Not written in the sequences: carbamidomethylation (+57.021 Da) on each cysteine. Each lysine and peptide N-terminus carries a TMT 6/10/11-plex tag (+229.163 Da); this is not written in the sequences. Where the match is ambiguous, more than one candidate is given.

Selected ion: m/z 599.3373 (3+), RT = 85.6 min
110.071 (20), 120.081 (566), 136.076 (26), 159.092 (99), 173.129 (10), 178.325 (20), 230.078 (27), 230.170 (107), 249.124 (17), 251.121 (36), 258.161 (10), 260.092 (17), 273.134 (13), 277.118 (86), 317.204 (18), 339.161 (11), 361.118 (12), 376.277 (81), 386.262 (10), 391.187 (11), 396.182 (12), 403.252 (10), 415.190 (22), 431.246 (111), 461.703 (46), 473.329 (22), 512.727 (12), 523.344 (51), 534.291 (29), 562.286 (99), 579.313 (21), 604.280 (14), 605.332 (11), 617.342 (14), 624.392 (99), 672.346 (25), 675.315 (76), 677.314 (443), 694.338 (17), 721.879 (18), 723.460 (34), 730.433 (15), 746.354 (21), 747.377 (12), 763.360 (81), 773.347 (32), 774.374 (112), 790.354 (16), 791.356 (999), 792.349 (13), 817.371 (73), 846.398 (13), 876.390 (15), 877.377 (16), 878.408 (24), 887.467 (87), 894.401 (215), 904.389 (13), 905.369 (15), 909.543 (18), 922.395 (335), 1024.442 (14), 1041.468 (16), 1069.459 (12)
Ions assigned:
| m/z | ion |
|---|---|
| 120.081 | imm. F |
| 159.092 | imm. W |
| 230.170 | intact tag |
| 317.204 | a1 |
| 376.277 | y1 |
| 523.344 | y2 |
| 604.280 | b4 |
| 624.392 | y3 |
| 675.315 | b5 |
| 723.460 | y4 |
| 887.467 | b7 |
| 909.543 | y5 |
Top candidate: DDGSAVIWVTFK
Confidence: 99%
Calculated mass: 1794.9922 Da; Matched intensity: 27%; Cleavages seen: 7 of 11; Protein: Coactosin-like protein (COTL1, Q14019); Protein positions: 19-30; Organism: Homo sapiens; Residues whose order the peaks leave open: D1-S4, V6-I7

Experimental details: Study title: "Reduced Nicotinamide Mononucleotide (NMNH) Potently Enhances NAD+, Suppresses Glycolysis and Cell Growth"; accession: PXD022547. Taxon: Homo sapiens. Sample details: material: cultured cells. The digest was prepared with trypsin. Fragmentation by HCD; spectra measured on Orbitrap Fusion Lumos.